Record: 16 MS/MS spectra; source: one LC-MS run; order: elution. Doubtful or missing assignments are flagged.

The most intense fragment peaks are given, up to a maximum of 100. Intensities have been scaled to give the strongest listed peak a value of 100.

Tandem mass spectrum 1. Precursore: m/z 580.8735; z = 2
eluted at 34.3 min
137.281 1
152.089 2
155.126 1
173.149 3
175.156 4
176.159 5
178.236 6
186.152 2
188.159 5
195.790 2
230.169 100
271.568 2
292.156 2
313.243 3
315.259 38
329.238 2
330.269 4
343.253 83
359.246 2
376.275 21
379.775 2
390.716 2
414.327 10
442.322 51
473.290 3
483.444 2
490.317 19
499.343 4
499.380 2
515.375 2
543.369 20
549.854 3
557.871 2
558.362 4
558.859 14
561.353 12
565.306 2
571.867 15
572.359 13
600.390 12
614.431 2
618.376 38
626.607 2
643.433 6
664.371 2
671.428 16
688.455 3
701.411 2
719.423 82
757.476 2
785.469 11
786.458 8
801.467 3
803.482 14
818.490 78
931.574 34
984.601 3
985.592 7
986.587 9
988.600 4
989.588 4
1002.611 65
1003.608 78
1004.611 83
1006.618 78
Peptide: unidentified

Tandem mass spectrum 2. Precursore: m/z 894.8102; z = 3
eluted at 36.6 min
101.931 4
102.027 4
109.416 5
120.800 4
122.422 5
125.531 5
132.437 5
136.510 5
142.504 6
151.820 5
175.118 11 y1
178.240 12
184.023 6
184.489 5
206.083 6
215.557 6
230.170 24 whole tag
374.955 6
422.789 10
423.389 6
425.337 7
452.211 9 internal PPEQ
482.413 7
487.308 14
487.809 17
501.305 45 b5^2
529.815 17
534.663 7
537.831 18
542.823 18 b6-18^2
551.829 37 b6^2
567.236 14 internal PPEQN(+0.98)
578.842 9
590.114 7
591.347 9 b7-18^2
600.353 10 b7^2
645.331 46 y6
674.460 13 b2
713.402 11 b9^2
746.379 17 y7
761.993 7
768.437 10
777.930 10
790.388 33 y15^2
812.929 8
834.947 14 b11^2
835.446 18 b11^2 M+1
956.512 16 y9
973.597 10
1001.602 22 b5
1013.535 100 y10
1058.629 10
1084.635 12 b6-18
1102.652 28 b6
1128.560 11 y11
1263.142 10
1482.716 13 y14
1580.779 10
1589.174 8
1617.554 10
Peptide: (+229.16)-SK(+229.16)PTETPPEQN(+0.98)GPLTPQASSR as its M+1 isotope
How sure: very likely
Source protein: Synaptosomal-associated protein 29 (SNAP29, A0ABI8ADG3) | Organism: Felis catus | Order not shown by the fragments: S1-K2, P3-E5, P8-E9, P13-L14, P16-S20

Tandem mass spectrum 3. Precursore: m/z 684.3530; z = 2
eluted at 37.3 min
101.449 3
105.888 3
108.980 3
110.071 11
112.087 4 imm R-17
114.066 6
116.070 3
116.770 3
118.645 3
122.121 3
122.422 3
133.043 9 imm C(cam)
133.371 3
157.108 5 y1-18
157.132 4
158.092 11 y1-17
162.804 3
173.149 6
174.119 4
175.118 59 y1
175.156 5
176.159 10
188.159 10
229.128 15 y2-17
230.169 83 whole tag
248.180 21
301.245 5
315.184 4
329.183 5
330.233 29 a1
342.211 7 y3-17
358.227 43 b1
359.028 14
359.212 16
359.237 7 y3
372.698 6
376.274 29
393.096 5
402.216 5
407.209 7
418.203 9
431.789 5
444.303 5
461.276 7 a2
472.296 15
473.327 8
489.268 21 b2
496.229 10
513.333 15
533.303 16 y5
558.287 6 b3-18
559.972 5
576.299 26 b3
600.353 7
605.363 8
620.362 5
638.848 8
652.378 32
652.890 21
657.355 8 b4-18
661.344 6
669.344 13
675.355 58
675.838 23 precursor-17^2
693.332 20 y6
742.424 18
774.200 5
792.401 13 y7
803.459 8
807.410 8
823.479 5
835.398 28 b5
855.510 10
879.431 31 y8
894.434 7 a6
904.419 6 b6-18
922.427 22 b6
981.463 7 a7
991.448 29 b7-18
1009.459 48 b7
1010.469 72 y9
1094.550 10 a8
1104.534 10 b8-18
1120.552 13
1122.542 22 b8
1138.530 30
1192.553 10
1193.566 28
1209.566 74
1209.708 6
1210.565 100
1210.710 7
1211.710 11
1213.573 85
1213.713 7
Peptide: (+229.16)-QMSVC(+57.02)SSLAR
How sure: near certain
Error: +1.1 ppm | Source protein: 3'(2'),5'-bisphosphate nucleotidase 1 (BPNT1, M3XEI7) | Organism: Felis catus | Order not shown by the fragments: none

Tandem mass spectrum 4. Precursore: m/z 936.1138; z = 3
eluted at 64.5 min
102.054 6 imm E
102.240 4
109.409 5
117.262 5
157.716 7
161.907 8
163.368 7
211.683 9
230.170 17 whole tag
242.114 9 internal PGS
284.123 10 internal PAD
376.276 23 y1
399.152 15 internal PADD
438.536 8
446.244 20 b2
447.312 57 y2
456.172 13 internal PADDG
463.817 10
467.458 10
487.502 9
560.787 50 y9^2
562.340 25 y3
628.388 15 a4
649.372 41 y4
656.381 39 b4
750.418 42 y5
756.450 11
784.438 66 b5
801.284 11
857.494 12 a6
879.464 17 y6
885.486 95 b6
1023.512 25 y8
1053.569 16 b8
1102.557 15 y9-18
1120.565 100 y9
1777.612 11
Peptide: (+229.16)-ESPLQTPADDGSEEPGSETSDAK(+229.16) as its M+1 isotope
How sure: near certain
Source protein: Microtubule-associated protein (MAPT, A0ABI7XG37) | Organism: Felis catus | Order not shown by the fragments: E1-S2, P3-L4, P7-A8, D9-E14, G16-S17

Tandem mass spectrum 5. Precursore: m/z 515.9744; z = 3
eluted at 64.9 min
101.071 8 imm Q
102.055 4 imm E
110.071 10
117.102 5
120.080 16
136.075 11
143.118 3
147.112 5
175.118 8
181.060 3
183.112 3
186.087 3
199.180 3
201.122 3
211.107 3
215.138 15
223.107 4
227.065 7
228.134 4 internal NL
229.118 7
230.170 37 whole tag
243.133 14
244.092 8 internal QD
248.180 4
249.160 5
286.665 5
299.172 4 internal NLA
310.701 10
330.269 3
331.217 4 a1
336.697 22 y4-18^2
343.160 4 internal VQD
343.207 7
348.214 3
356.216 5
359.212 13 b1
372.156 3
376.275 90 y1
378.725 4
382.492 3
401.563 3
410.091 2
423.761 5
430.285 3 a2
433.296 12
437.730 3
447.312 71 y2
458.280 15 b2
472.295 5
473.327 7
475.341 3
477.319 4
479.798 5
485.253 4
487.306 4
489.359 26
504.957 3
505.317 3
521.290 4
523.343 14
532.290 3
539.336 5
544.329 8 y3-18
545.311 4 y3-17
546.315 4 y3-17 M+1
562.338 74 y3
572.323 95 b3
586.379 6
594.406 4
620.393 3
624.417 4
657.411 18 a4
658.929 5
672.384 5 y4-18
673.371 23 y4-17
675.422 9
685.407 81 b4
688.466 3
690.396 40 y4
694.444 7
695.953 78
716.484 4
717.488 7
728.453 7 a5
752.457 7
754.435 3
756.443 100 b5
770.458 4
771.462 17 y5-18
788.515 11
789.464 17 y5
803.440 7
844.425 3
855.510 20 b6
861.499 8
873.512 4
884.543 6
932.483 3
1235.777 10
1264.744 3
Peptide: (+229.16)-EVNLAVQDAK(+229.16) as its M+1 isotope
How sure: near certain
Source protein: Aldehyde dehydrogenase domain-containing protein (ALDH9A1, A0ABI7W1L9) | Organism: Felis catus | Order not shown by the fragments: none

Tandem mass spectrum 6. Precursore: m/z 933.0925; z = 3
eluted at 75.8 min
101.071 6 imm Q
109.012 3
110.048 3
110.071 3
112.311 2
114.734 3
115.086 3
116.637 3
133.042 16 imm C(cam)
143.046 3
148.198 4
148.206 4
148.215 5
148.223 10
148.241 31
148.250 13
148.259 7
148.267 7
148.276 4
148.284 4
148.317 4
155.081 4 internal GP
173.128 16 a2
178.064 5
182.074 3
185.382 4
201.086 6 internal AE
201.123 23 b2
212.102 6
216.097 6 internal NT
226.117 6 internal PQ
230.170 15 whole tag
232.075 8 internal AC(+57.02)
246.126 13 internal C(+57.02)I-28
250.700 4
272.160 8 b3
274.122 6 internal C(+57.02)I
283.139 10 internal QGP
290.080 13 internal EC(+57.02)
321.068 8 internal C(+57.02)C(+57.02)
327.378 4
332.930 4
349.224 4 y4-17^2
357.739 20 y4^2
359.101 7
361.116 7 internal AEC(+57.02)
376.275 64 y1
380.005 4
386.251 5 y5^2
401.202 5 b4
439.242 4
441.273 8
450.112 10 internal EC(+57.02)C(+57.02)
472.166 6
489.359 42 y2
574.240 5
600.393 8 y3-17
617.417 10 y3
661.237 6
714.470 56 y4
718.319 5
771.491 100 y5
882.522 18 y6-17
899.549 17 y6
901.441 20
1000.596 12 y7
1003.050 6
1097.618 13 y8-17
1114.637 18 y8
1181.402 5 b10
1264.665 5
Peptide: SLAEC(+57.02)C(+57.02)ESEDSAAC(+57.02)INTQGPQLK(+229.16)
How sure: near certain
Error: -0.4 ppm | Source protein: Vitamin D-binding protein (GC, A0ABI7XRM3) | Organism: Felis catus | Order not shown by the fragments: S1-L2, C5-D10, S11-I15

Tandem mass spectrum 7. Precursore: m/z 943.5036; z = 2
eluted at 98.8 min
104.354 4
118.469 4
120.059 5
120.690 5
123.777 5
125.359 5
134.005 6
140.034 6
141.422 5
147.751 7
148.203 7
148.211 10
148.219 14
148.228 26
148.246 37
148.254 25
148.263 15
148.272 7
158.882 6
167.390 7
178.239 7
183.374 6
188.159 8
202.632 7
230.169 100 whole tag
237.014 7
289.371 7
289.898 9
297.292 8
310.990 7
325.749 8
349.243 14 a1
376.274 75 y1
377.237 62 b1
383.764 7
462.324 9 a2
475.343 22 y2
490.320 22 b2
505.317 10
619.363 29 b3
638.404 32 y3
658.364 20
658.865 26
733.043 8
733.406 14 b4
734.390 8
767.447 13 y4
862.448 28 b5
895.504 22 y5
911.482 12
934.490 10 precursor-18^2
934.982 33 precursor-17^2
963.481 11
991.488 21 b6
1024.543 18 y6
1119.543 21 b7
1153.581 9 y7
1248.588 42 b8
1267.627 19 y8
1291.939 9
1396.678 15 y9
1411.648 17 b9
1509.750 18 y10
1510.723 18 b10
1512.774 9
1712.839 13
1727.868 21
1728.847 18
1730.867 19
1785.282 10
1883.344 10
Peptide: (+229.16)-FIENEEQEYVK(+229.16)
How sure: near certain
Error: +2.7 ppm | Order not shown by the fragments: none

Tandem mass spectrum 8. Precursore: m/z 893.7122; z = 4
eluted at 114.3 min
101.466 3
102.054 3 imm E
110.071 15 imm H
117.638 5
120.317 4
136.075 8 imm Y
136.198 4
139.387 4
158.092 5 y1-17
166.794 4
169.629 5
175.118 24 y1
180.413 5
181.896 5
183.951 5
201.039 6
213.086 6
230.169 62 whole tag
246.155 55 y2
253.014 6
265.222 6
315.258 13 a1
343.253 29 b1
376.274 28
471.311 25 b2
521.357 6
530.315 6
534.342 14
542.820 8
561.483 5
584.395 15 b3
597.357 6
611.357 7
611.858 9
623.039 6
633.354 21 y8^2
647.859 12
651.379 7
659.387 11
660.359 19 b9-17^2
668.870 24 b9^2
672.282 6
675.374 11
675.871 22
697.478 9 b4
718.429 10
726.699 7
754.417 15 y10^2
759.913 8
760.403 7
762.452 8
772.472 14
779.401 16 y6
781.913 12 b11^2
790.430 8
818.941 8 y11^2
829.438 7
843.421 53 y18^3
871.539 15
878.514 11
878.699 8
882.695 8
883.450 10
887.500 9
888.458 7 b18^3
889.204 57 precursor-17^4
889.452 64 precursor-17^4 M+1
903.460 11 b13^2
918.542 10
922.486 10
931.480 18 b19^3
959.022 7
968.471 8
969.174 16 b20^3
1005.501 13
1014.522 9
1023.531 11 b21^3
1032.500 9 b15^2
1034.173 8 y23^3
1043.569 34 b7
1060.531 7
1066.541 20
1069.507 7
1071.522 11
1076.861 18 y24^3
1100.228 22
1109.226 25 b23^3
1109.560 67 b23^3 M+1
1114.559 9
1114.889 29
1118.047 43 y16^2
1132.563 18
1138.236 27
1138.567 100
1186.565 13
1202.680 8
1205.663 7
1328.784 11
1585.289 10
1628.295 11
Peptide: (+229.16)-LQLLC(+57.02)GEHRPENEEELEK(+229.16)ELYQEAR as its M+1 isotope
How sure: near certain
Order not shown by the fragments: C5-E7, H8-R9, P10-E11, N12-E13, L16-E17, Q22-E23

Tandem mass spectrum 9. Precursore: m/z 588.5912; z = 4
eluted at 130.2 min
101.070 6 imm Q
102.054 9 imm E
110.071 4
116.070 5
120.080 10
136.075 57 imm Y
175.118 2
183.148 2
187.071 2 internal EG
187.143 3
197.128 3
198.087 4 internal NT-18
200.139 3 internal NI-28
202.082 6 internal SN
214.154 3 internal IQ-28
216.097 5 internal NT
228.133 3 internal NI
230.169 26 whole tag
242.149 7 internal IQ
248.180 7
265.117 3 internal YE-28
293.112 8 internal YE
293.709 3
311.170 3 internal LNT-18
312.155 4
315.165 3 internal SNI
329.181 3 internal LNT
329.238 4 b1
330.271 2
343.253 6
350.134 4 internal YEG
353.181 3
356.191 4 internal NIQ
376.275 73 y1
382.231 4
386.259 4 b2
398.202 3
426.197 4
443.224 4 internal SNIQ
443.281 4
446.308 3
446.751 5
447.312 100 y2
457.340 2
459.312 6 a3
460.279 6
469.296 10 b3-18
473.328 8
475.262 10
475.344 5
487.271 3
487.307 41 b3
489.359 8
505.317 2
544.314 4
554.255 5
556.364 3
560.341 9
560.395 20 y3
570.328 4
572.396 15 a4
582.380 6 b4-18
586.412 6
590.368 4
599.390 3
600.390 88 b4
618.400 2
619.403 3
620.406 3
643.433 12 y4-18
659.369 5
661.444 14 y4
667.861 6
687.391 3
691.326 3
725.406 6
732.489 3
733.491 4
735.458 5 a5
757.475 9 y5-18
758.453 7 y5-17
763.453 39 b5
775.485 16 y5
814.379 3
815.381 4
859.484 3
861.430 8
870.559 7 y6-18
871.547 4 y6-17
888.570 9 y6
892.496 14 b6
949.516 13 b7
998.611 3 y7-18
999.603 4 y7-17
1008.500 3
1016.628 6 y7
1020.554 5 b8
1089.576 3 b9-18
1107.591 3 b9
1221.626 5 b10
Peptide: (+229.16)-VGTIYEGASNIQLNTIAK(+229.16) as its M+1 isotope
How sure: near certain
Source protein: Short/branched chain specific acyl-CoA dehydrogenase, mitochondrial (ACADSB, A0ABI7X857) | Organism: Felis catus | Order not shown by the fragments: none

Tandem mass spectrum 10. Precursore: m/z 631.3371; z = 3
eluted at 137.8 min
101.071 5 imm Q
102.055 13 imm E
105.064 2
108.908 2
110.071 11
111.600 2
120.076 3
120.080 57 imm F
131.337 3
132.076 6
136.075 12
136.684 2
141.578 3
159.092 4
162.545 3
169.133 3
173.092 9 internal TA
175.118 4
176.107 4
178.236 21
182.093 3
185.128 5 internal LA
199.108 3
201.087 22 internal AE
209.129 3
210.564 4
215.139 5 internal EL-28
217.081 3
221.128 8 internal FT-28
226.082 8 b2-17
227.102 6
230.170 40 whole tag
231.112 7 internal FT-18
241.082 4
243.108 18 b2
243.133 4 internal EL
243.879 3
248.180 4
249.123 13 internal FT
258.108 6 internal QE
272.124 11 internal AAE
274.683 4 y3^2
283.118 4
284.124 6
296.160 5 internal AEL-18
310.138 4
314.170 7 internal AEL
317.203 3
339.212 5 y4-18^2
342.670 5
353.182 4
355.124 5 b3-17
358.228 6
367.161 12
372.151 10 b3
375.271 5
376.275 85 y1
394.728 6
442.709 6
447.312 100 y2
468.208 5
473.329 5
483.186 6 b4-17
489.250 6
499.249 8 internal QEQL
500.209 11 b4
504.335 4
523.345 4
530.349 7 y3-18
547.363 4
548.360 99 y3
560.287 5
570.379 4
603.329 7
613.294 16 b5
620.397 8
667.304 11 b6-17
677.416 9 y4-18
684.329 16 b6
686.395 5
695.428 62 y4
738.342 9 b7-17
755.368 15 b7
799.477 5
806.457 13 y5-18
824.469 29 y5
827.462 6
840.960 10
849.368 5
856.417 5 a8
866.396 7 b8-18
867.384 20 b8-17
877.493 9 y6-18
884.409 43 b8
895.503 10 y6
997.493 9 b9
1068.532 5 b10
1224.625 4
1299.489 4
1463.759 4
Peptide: NQEQLAAELAEFTAK(+229.16)
How sure: near certain
Error: +0.3 ppm | Source protein: FERM domain-containing protein (RDX, A0ABI7XKC6) | Organism: Felis catus | Order not shown by the fragments: N1-Q2

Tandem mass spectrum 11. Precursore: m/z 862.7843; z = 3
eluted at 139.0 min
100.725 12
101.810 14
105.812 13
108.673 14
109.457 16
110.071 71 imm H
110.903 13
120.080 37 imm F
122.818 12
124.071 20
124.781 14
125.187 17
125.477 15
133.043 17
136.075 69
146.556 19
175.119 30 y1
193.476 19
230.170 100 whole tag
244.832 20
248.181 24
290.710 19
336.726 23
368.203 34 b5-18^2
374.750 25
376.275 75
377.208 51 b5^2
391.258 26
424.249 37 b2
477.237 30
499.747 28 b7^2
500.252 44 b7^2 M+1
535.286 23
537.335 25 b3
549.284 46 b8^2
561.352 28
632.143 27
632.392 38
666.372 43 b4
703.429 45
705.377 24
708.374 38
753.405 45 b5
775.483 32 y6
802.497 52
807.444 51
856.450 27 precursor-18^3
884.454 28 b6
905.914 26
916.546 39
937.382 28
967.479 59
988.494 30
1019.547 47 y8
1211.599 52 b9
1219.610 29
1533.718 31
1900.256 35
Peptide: (+229.16)-GHLESMNVNLNQEDLNLLFR as its M+1 isotope
How sure: near certain
Source protein: Vacuolar protein sorting 13 homolog C (VPS13C, A0ABI7ZRU8) | Organism: Felis catus | Order not shown by the fragments: G1-H2, L10-Q12, E13-D14, L15-F19

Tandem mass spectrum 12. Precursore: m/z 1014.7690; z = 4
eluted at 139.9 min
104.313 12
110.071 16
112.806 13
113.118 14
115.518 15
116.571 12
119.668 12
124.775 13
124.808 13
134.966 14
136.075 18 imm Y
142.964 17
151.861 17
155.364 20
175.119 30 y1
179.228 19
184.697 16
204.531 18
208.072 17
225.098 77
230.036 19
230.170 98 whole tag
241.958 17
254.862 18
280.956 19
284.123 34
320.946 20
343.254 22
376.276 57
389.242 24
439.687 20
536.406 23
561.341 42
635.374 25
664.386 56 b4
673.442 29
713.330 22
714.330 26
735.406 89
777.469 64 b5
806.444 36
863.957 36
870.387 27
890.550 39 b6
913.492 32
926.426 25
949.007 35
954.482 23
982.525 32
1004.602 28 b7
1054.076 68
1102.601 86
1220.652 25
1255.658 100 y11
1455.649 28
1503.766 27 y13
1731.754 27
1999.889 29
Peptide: (+229.16)-VYATILNAGTN(+0.98)TDGC(+57.02)K(+229.16)EQGVTFPSGEVQEQLIR as its M+1 isotope
How sure: toss-up
Could also be: (+229.16)-VYATILNAGTNTDGC(+57.02)K(+229.16)EQGVTFPSGEVQEQLIR as its M+2 isotope (long shot); (+229.16)-VYATILNAGTNTDGC(+57.02)K(+229.16)EQ(+0.98)GVTFPSGEVQEQLIR as its M+1 isotope (long shot)

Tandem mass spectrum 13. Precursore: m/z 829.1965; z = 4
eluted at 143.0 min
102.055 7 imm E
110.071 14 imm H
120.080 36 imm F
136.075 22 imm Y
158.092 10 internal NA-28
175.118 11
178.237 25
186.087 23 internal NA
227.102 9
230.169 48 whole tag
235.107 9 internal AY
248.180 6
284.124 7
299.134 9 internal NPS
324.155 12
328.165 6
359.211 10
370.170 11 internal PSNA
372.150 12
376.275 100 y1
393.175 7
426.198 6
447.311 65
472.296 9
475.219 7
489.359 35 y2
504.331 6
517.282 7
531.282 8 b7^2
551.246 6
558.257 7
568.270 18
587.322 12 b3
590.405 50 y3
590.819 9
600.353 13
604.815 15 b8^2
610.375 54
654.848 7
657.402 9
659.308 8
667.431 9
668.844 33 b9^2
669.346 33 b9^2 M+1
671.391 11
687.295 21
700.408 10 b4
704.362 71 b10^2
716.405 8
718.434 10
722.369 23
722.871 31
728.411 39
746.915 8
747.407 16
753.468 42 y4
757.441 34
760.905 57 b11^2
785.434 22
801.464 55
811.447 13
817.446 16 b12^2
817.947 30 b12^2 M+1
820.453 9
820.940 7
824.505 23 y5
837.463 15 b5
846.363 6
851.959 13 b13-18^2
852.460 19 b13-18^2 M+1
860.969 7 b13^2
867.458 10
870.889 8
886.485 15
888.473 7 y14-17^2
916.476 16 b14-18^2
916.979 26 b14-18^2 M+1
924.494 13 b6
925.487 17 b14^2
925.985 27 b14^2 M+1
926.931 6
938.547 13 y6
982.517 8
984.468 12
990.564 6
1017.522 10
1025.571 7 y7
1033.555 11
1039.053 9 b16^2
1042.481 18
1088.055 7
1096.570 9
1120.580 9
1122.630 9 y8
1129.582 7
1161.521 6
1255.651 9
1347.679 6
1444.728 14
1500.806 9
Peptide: (+229.16)-VEEIHSHFQALISEINNPSNAYTLK(+229.16) as its M+1 isotope
How sure: near certain
Source protein: Serpin B10 (SERPINB10, A0ABI7X796) | Organism: Felis catus | Order not shown by the fragments: V1-E3, I15-N16

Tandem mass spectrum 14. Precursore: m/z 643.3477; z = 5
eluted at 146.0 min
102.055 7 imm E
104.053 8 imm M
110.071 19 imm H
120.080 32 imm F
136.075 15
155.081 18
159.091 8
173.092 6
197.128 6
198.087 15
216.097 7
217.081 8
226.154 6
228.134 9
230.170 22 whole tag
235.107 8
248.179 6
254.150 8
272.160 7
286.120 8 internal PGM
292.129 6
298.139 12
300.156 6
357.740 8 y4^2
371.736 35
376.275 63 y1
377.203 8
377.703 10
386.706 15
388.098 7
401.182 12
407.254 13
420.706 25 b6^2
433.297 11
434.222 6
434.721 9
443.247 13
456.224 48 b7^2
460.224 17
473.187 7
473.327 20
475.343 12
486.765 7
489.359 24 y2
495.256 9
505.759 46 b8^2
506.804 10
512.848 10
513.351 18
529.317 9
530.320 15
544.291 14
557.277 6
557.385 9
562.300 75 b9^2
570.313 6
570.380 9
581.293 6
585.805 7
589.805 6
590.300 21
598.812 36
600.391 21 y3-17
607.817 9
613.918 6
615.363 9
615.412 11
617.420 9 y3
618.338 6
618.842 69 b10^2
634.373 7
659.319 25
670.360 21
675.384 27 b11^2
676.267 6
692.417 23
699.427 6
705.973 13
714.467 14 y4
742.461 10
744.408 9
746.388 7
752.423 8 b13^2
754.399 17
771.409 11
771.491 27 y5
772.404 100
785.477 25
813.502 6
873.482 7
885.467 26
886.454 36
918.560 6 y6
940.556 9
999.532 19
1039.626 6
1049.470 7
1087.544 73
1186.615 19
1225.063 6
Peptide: (+229.16)-TGEGEHAVLLLPGMLGSGETDFGPQIK(+229.16) as its M+1 isotope
How sure: near certain
Source protein: AB hydrolase-1 domain-containing protein (BPHL, A0ABI7ZMW6) | Organism: Felis catus | Order not shown by the fragments: T1-H6, P12-G13, M14-D21

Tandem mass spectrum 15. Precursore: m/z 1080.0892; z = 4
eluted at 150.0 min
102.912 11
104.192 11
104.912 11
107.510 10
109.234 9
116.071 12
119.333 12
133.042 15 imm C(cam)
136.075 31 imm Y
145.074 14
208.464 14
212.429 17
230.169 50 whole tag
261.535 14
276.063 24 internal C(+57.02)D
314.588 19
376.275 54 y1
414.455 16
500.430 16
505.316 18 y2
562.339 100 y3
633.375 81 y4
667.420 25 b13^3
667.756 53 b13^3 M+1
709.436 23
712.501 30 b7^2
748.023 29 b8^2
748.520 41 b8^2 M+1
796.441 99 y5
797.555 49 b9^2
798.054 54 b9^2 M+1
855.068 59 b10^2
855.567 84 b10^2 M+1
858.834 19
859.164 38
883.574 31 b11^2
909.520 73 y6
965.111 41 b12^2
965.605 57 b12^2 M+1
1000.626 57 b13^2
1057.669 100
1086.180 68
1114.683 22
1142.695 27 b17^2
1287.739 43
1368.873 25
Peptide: (+229.16)-VK(+229.16)K(+229.16)PVIAAVN(+0.98)GYALGGGC(+57.02)ELAMMC(+57.02)DIIYAGEK(+229.16) as its M+1 isotope
How sure: very likely
Source protein: Enoyl-CoA hydratase, mitochondrial (A0ABI7X9J1) | Organism: Felis catus | Order not shown by the fragments: V1-A7, L14-G17, C18-I26

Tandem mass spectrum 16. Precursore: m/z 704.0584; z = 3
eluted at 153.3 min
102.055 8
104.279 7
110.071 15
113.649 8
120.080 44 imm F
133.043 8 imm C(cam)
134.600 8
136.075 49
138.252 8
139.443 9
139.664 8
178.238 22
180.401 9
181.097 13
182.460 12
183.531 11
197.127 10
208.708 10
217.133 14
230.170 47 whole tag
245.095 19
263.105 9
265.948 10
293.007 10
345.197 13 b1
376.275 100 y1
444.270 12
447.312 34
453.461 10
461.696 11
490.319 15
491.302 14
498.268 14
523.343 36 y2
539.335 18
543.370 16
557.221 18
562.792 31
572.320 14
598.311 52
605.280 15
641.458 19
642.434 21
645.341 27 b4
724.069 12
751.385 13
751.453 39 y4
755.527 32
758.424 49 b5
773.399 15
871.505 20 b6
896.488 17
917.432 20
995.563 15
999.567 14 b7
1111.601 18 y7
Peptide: (+229.16)-N(+0.98)NVSLLQSC(+57.02)IDLFK(+229.16)
How sure: near certain
Error: -0.6 ppm | Source protein: Sorting nexin 5 (SNX5, A0ABI7VXB1) | Organism: Felis catus | Order not shown by the fragments: N2-S4, S8-I10, D11-L12

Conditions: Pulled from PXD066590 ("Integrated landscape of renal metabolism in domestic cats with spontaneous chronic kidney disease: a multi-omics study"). Sample species: Felis catus. Proteins were cut into peptides with trypsin. Source instrument: Orbitrap Fusion Lumos.